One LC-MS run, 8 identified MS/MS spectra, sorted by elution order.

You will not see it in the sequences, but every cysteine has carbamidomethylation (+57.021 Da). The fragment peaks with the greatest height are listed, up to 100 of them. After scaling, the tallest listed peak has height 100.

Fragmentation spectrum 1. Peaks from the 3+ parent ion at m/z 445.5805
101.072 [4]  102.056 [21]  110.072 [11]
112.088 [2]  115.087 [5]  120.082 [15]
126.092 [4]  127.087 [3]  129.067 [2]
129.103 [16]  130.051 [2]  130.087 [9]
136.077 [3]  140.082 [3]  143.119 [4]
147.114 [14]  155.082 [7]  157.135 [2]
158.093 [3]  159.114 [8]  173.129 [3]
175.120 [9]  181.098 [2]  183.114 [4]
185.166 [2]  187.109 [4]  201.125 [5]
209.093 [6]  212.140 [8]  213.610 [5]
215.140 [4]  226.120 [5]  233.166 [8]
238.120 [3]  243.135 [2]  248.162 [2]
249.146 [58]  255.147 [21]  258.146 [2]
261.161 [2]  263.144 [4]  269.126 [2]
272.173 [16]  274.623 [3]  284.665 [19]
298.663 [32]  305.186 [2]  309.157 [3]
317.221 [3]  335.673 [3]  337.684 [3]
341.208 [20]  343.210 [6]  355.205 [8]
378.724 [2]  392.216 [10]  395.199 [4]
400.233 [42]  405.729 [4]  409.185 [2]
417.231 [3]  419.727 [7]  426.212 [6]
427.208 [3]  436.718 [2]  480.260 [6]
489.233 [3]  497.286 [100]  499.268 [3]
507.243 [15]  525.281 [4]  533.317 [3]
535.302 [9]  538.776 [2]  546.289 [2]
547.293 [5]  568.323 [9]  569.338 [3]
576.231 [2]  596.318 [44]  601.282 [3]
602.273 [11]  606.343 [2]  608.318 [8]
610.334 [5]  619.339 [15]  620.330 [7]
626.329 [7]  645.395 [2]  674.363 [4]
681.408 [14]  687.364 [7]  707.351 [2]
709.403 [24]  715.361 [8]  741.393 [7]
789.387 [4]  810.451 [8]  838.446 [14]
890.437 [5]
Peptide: PGDRVAIEPGAPR 0.99
Precursor mass error: +7.0 ppm; Explained intensity: 61%
Ions assigned:
* 101.072 = int(GA-CO)
* 102.056 = imm E
* 112.088 = imm R-NH3
* 127.087 = a2
* 129.067 = int(GA)
* 155.082 = b2
* 158.093 = y1-NH3
* 175.120 = y1
* 213.610 = b4²⁺
* 215.140 = int(IE-CO)
* 226.120 = int(PGA)
* 243.135 = int(IE)
* 249.146 = y5²⁺
* 255.147 = y2-NH3
* 263.144 = b5²⁺
* 272.173 = y2
* 298.663 = b6²⁺
* 343.210 = y3
* 355.205 = b7²⁺
* 400.233 = y4
* 405.729 = y8²⁺
* 409.185 = b4-NH3
* 419.727 = b8²⁺
* 426.212 = b4
* 480.260 = y5-NH3
* 497.286 = y5
* 525.281 = b5
* 533.317 = y10²⁺
* 568.323 = a6
* 596.318 = b6
* 608.318 = y6-H2O
* 610.334 = y12-H2O²⁺
* 619.339 = y12²⁺
* 626.329 = y6
* 681.408 = a7
* 709.403 = b7
* 810.451 = y8
* 838.446 = b8

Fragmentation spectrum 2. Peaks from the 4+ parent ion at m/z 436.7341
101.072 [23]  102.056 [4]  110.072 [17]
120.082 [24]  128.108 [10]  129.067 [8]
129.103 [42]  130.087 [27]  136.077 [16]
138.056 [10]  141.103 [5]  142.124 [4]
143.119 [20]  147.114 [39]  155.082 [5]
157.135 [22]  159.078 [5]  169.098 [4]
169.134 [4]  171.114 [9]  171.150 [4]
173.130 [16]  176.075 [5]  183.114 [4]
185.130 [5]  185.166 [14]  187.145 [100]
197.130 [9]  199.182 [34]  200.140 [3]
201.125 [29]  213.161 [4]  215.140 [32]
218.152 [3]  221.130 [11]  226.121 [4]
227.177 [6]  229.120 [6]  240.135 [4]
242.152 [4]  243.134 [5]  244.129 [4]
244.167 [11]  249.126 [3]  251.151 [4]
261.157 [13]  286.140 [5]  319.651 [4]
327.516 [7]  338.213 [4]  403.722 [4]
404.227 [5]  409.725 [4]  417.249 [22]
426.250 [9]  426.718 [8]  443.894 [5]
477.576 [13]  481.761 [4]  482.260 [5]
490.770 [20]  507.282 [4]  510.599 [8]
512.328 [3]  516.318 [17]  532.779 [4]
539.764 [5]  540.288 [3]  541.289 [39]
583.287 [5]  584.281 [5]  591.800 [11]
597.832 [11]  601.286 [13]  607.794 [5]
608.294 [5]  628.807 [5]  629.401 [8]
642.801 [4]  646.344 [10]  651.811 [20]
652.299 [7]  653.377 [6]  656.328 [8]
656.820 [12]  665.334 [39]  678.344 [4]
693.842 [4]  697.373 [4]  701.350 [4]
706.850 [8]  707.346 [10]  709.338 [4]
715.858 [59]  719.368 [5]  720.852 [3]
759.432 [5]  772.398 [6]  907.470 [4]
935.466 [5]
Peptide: TLVTFSDERRTYGAK 0.99
Precursor mass error: +7.0 ppm; Explained intensity: 54%
Ions assigned:
* 101.072 = int(GA-CO)
* 102.056 = imm E
* 120.082 = imm F
* 129.067 = int(GA)
* 129.103 = y1-H2O
* 130.087 = y1-NH3
* 136.077 = imm Y
* 147.114 = y1
* 185.166 = int(LV-CO)
* 187.145 = a2
* 197.130 = b2-H2O
* 200.140 = y2-H2O
* 201.125 = y2-NH3
* 213.161 = int(LV)
* 215.140 = b2
* 218.152 = y2
* 221.130 = int(TF-CO)
* 249.126 = int(TF)
* 327.516 = y8³⁺
* 426.250 = y7²⁺
* 443.894 = y11³⁺
* 477.576 = y12³⁺
* 481.761 = y8-H2O²⁺
* 482.260 = y8-NH3²⁺
* 490.770 = y8²⁺
* 510.599 = y13³⁺
* 583.287 = y10-NH3²⁺
* 591.800 = y10²⁺
* 656.328 = y11-H2O²⁺
* 656.820 = y11-NH3²⁺
* 665.334 = y11²⁺
* 706.850 = y12-H2O²⁺
* 707.346 = y12-NH3²⁺
* 715.858 = y12²⁺

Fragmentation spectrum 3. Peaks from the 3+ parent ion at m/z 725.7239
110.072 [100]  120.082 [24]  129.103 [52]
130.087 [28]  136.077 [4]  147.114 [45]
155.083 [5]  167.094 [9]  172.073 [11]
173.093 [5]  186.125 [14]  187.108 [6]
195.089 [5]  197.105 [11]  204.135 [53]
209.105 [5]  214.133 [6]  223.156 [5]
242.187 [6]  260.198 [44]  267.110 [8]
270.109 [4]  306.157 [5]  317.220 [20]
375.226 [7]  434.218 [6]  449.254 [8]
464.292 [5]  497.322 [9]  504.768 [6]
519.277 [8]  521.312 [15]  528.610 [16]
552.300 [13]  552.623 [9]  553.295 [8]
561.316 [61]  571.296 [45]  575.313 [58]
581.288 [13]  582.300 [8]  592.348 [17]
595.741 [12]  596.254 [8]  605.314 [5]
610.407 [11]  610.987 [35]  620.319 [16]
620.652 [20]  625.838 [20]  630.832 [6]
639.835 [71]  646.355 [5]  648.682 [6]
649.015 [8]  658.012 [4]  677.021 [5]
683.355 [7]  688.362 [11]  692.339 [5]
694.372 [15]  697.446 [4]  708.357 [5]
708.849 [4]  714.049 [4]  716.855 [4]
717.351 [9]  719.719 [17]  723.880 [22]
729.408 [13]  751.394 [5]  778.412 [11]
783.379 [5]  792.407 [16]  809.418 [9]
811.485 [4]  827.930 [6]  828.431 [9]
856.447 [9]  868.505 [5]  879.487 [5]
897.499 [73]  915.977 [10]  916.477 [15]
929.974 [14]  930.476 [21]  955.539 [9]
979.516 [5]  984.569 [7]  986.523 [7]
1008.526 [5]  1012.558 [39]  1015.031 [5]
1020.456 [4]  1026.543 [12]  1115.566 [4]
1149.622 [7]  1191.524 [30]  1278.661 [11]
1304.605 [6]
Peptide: GRVALLSGGGSGHEPAHAGFIGK 0.99
Precursor mass error: +7.1 ppm; Explained intensity: 64%
Ions assigned:
* 110.072 = imm H
* 120.082 = imm F
* 129.103 = y1-H2O
* 130.087 = y1-NH3
* 147.114 = y1
* 167.094 = int(GH-CO)
* 172.073 = int(GGG)
* 186.125 = y2-H2O
* 187.108 = y2-NH3
* 195.089 = int(GH)
* 197.105 = b2-NH3
* 204.135 = y2
* 209.105 = int(AH)
* 214.133 = b2
* 267.110 = int(HE)
* 306.157 = int(PAH)
* 317.220 = y3
* 434.218 = int(PAHAG)
* 449.254 = y9²⁺
* 464.292 = y4
* 497.322 = b5
* 504.768 = y10-H2O²⁺
* 521.312 = y5
* 575.313 = b13²⁺
* 581.288 = int(PAHAGF)
* 582.300 = y11²⁺
* 592.348 = y6
* 610.407 = b6
* 630.832 = b14-H2O²⁺
* 639.835 = b14²⁺
* 688.362 = b15²⁺
* 697.446 = b7
* 719.719 = precursor-H2O³⁺
* 723.880 = b16²⁺
* 729.408 = y7
* 783.379 = y17²⁺
* 792.407 = b17²⁺
* 811.485 = b9
* 827.930 = b18²⁺
* 828.431 = b18²⁺ iso1
* 856.447 = b19²⁺
* 868.505 = b10
* 897.499 = y9
* 929.974 = b20²⁺
* 930.476 = b20²⁺ iso1
* 955.539 = b11
* 984.569 = a12
* 986.523 = b21²⁺
* 1008.526 = y10-H2O
* 1012.558 = b12
* 1015.031 = b22²⁺
* 1026.543 = y10
* 1149.622 = b13
* 1278.661 = b14

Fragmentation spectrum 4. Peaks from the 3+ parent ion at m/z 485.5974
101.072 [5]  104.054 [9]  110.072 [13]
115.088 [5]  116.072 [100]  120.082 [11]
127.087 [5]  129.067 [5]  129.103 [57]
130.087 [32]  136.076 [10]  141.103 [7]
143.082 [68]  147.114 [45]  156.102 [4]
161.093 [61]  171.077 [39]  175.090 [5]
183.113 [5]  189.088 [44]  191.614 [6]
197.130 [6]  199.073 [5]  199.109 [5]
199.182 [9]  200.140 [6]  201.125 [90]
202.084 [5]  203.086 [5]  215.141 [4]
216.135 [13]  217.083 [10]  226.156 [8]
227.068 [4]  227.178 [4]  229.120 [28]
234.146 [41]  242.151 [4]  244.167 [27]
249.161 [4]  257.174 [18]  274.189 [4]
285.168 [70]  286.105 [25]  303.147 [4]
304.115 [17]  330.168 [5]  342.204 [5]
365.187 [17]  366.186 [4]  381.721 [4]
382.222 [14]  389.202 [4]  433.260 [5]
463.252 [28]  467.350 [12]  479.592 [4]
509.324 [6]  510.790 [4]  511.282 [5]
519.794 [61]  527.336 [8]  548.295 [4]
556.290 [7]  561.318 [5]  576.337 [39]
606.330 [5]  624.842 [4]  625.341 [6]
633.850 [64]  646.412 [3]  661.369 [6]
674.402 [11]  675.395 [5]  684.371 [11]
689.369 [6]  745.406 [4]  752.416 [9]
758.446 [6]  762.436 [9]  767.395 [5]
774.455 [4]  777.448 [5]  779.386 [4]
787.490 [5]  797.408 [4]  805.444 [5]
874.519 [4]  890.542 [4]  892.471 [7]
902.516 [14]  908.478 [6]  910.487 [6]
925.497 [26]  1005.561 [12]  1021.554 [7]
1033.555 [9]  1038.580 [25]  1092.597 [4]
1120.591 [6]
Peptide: STDILYRLQMSK 0.99
Precursor mass error: +7.2 ppm; Explained intensity: 60%
Ions assigned:
* 101.072 = imm Q
* 104.054 = imm M
* 129.103 = y1-H2O
* 130.087 = y1-NH3
* 136.076 = imm Y
* 147.114 = y1
* 161.093 = a2
* 171.077 = b2-H2O
* 189.088 = b2
* 199.073 = int(TD-H2O)
* 199.182 = int(IL-CO)
* 201.125 = int(DI-CO)
* 216.135 = y2-H2O
* 217.083 = int(TD)
* 227.178 = int(IL)
* 229.120 = int(DI)
* 234.146 = y2
* 242.151 = int(LQ)
* 286.105 = b3-H2O
* 304.115 = b3
* 330.168 = int(TDI)
* 342.204 = int(DIL)
* 365.187 = y3
* 381.721 = y6²⁺
* 433.260 = int(LYR)
* 463.252 = y7²⁺
* 479.592 = precursor-H2O³⁺
* 510.790 = y8-H2O²⁺
* 511.282 = y8-NH3²⁺
* 519.794 = y8²⁺
* 561.318 = int(YRLQ)
* 576.337 = y9²⁺
* 606.330 = y5
* 624.842 = y10-H2O²⁺
* 625.341 = y10-NH3²⁺
* 633.850 = y10²⁺
* 684.371 = y11²⁺
* 745.406 = y6-NH3
* 762.436 = y6
* 908.478 = y7-NH3
* 925.497 = y7
* 1021.554 = y8-NH3
* 1038.580 = y8

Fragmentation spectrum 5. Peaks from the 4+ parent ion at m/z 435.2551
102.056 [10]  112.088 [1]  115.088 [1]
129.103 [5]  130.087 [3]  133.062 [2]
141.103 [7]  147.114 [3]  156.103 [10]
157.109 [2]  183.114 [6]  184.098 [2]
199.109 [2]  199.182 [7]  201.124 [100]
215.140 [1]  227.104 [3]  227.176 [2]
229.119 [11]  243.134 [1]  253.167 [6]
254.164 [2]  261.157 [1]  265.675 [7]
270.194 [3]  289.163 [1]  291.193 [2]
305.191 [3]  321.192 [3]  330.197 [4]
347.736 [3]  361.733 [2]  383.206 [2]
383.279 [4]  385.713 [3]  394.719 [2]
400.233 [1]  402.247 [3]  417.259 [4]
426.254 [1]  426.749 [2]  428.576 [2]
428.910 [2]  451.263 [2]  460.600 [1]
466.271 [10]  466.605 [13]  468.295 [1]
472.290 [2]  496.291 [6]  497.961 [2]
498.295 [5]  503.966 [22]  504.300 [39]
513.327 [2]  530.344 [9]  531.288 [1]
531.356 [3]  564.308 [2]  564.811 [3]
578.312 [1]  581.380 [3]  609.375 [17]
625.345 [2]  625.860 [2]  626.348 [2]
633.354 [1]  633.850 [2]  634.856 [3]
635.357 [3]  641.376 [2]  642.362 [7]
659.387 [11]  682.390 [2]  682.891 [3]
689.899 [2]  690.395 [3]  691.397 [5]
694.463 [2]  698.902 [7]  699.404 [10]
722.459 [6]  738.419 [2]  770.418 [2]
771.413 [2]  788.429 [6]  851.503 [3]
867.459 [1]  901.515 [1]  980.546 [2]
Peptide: DILLRPELEELRNK 0.99
Precursor mass error: +7.4 ppm; Explained intensity: 72%
Ions assigned:
* 102.056 = imm E
* 112.088 = imm R-NH3
* 129.103 = y1-H2O
* 130.087 = y1-NH3
* 147.114 = y1
* 199.109 = int(PE-CO)
* 199.182 = int(IL-CO)
* 201.124 = a2
* 215.140 = int(EL-CO)
* 227.104 = int(PE)
* 227.176 = int(IL)
* 229.119 = b2
* 243.134 = int(EL)
* 254.164 = int(RP)
* 261.157 = y2
* 265.675 = y4²⁺
* 270.194 = int(LR)
* 321.192 = y5-H2O²⁺
* 330.197 = y5²⁺
* 383.206 = int(RPE)
* 383.279 = int(LLR)
* 385.713 = y6-H2O²⁺
* 394.719 = y6²⁺
* 400.233 = y3-NH3
* 417.259 = y3
* 428.576 = y10³⁺
* 428.910 = y10³⁺ iso1
* 451.263 = y7²⁺
* 466.271 = y11³⁺
* 466.605 = y11³⁺ iso1
* 496.291 = int(LRPE)
* 503.966 = y12³⁺
* 504.300 = y12³⁺ iso1
* 530.344 = y4
* 564.308 = y9²⁺
* 564.811 = y9²⁺ iso1
* 633.354 = y10-H2O²⁺
* 633.850 = y10-NH3²⁺
* 641.376 = y5-H2O
* 642.362 = y10²⁺
* 659.387 = y5
* 689.899 = y11-H2O²⁺
* 690.395 = y11-NH3²⁺
* 698.902 = y11²⁺
* 699.404 = y11²⁺ iso1
* 770.418 = y6-H2O
* 788.429 = y6
* 901.515 = y7

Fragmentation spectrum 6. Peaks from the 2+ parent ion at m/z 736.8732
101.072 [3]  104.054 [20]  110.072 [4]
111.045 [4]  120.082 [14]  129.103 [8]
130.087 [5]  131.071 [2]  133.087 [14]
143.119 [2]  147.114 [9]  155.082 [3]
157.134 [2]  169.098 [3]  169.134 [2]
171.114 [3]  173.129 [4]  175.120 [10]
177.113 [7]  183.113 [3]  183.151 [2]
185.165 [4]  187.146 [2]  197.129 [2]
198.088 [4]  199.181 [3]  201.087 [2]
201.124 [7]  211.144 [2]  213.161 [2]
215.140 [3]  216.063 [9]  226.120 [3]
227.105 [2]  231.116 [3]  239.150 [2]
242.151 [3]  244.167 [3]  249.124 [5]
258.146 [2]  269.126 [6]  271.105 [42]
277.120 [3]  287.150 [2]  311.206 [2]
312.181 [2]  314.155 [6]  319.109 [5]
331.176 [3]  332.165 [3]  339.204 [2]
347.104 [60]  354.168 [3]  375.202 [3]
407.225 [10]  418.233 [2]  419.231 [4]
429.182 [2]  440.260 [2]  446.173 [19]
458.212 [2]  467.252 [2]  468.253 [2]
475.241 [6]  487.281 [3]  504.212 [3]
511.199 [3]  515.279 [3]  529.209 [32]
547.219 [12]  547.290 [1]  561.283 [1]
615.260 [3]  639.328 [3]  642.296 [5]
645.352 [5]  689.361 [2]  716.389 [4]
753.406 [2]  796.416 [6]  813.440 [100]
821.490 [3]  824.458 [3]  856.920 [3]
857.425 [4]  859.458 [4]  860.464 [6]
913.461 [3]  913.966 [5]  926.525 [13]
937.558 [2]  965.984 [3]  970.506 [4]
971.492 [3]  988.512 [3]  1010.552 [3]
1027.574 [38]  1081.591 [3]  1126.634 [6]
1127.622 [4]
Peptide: (+43.01)-GDMVTLPAGIYHR 0.99
Precursor mass error: +5.2 ppm; Explained intensity: 63%
Ions assigned:
* 104.054 = imm M
* 110.072 = imm H
* 143.119 = int(GI-CO)
* 169.098 = int(PA)
* 171.114 = int(GI)
* 173.129 = int(VT-CO)
* 175.120 = y1
* 183.113 = int(VT-H2O)
* 183.151 = int(LP-CO)
* 187.146 = int(TL-CO)
* 197.129 = int(TL-H2O)
* 201.124 = int(VT)
* 211.144 = int(LP)
* 215.140 = int(TL)
* 216.063 = b2
* 226.120 = int(PAG)
* 231.116 = int(MV)
* 242.151 = int(AGI)
* 312.181 = y2
* 314.155 = int(MVT-H2O)
* 319.109 = a3
* 332.165 = int(MVT)
* 339.204 = int(LPAG)
* 347.104 = b3
* 407.225 = y7²⁺
* 446.173 = b4
* 458.212 = y3-NH3
* 475.241 = y3
* 529.209 = b5-H2O
* 547.219 = b5
* 639.328 = int(PAGIYH)
* 642.296 = b6-H2O
* 645.352 = y5
* 716.389 = y6
* 796.416 = y7-NH3
* 813.440 = y7
* 926.525 = y8
* 1010.552 = y9-NH3
* 1027.574 = y9
* 1126.634 = y10

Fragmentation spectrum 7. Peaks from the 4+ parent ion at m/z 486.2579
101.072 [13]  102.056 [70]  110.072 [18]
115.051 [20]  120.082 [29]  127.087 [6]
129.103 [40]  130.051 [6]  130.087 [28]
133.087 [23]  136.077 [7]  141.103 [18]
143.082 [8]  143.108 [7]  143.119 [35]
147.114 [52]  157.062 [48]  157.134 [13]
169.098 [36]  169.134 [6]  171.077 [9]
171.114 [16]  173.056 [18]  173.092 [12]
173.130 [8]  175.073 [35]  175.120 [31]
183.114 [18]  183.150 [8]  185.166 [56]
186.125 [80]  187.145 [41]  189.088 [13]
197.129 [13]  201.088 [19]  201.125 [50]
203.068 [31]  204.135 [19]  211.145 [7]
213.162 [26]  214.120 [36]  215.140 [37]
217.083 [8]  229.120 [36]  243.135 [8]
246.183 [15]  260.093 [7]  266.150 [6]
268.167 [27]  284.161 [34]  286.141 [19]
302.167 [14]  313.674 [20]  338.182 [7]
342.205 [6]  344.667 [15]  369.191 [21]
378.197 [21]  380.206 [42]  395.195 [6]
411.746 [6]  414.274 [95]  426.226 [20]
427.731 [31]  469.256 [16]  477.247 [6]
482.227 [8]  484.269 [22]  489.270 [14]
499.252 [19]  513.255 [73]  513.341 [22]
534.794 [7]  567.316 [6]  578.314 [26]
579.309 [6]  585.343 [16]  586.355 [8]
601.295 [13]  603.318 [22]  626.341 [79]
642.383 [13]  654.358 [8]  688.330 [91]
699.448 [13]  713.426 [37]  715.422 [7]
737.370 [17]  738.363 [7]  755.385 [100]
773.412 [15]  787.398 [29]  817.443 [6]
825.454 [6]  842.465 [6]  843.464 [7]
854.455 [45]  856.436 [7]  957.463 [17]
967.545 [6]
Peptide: SDLRTDVSTLVELSNHR 0.99
Precursor mass error: +5.6 ppm; Explained intensity: 36%
Ions assigned:
* 102.056 = imm E
* 110.072 = imm H
* 175.073 = a2
* 175.120 = y1
* 203.068 = b2
* 313.674 = y5²⁺
* 342.205 = int(LVE)
* 344.667 = b6²⁺
* 369.191 = y6-H2O²⁺
* 378.197 = y6²⁺
* 426.226 = y3
* 427.731 = y7²⁺
* 484.269 = y8²⁺
* 513.255 = y4
* 534.794 = y9²⁺
* 578.314 = y10²⁺
* 626.341 = y5
* 688.330 = b6
* 737.370 = y6-H2O
* 738.363 = y6-NH3
* 755.385 = y6
* 787.398 = b7
* 854.455 = y7
* 957.463 = b9-H2O
* 967.545 = y8

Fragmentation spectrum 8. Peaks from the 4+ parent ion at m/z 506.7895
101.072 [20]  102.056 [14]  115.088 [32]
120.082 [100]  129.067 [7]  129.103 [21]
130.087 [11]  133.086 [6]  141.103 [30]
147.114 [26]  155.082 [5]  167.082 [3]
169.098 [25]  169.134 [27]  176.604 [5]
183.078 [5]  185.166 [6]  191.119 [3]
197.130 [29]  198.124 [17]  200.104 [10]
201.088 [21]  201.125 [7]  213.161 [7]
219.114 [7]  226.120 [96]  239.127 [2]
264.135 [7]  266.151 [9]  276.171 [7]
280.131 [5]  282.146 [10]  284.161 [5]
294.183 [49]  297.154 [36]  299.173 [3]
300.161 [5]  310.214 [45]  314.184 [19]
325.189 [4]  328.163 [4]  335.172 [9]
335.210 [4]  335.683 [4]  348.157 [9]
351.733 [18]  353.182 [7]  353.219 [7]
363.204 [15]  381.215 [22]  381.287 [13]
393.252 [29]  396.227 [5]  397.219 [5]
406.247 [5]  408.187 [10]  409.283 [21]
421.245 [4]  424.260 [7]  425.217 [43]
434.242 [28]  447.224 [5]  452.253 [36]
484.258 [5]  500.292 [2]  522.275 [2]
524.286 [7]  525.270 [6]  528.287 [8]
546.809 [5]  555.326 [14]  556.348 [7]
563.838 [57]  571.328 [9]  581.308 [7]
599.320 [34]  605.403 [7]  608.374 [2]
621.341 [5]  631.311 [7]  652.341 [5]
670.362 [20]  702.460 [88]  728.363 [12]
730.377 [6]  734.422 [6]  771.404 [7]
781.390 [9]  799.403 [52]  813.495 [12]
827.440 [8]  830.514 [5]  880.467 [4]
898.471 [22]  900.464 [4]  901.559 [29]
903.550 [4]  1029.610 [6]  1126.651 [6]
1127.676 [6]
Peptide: APPSVFAEVPQAQPVLVFK 0.99
Precursor mass error: +7.2 ppm; Explained intensity: 82%
Ions assigned:
* 101.072 = imm Q
* 102.056 = imm E
* 120.082 = imm F
* 129.103 = y1-H2O
* 130.087 = y1-NH3
* 141.103 = a2
* 147.114 = y1
* 169.098 = b2
* 183.078 = int(AE-H2O)
* 185.166 = int(VL-CO)
* 191.119 = int(FA-CO)
* 197.130 = y3²⁺
* 198.124 = int(PQ-CO)
* 200.104 = int(QA)
* 201.088 = int(AE)
* 213.161 = int(VL)
* 219.114 = int(FA)
* 226.120 = int(PQ)
* 264.135 = int(PPS-H2O)
* 266.151 = b3
* 276.171 = y2-H2O
* 282.146 = int(PPS)
* 284.161 = int(PSV)
* 294.183 = y2
* 297.154 = int(PQA)
* 310.214 = int(PVL)
* 325.189 = a4
* 328.163 = int(QAQ)
* 335.172 = b4-H2O
* 348.157 = int(FAE)
* 351.733 = y6²⁺
* 353.182 = b4
* 381.215 = int(PPSV)
* 393.252 = y3
* 396.227 = int(VPQA)
* 409.283 = int(PVLV)
* 424.260 = a5
* 425.217 = int(PQAQ)
* 434.242 = b5-H2O
* 447.224 = int(VFAE)
* 452.253 = b5
* 528.287 = int(PPSVF)
* 555.326 = y10-NH3²⁺
* 556.348 = int(PVLVF)
* 563.838 = y10²⁺
* 571.328 = a6
* 581.308 = b6-H2O
* 599.320 = b6
* 605.403 = y5
* 621.341 = int(PQAQPV)
* 631.311 = int(PSVFAE)
* 652.341 = b7-H2O
* 670.362 = b7
* 702.460 = y6
* 771.404 = a8
* 781.390 = b8-H2O
* 799.403 = b8
* 813.495 = y7-NH3
* 830.514 = y7
* 880.467 = b9-H2O
* 898.471 = b9
* 901.559 = y8
* 1029.610 = y9

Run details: The sample was taken from Homo sapiens. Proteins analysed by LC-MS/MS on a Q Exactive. Sample conditions: method: Q Exactive, LC-MS/MS. The peptides result from digestion with trypsin. Fragmented using HCD.